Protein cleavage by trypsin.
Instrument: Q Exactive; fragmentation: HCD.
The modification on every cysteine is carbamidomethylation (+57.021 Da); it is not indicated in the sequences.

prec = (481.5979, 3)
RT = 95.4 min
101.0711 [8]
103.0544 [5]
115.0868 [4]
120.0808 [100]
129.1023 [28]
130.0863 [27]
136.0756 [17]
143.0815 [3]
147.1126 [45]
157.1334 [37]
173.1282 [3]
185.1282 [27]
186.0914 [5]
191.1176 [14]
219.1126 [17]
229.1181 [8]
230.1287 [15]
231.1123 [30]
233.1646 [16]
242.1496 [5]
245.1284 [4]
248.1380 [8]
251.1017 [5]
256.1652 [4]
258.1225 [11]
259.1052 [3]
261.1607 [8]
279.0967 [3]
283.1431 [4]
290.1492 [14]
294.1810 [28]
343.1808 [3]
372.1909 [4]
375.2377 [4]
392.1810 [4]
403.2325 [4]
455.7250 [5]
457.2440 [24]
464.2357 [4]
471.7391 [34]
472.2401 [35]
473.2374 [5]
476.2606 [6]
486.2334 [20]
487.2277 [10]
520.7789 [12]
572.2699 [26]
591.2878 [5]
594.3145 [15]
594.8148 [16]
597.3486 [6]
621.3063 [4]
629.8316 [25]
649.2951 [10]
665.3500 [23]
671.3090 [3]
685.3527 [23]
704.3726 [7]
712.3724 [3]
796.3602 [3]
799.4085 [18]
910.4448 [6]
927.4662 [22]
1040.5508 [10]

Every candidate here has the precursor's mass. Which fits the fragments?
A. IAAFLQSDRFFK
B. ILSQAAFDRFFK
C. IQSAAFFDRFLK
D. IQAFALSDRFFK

Option A, IAAFLQSDRFFK. Matched b and y fragment ions: 15 for A, 5 for B, 3 for C and 7 for D.

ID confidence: confident, 99%
Marked peaks: 147.11 -> y1 | 294.18 -> y2 | 597.35 -> y4 | 712.37 -> y5 | 799.41 -> y6 | 927.47 -> y7 | 464.24 -> y7++ | 1040.55 -> y8 | 520.78 -> y8++ | 594.31 -> y9++ | 629.83 -> y10++ | 665.35 -> y11++ | 185.13 -> b2 | 256.17 -> b3 | 403.23 -> b4 | 129.10 -> y1-H2O | 130.09 -> y1-NH3 | 910.44 -> y7-NH3 | 455.73 -> y7-NH3++ | 157.13 -> a2 | 375.24 -> a4 | 115.09 -> int. AA-CO | 143.08 -> int. AA | 191.12 -> int. AF-CO | 219.11 -> int. AF | 233.16 -> int. FL-CO | 242.15 -> int. LQ | 261.16 -> int. FL | 290.15 -> int. AAF | 487.23 -> int. QSDR | 101.07 -> immonium Q | 120.08 -> immonium F | 594.81 -> y9++ iso1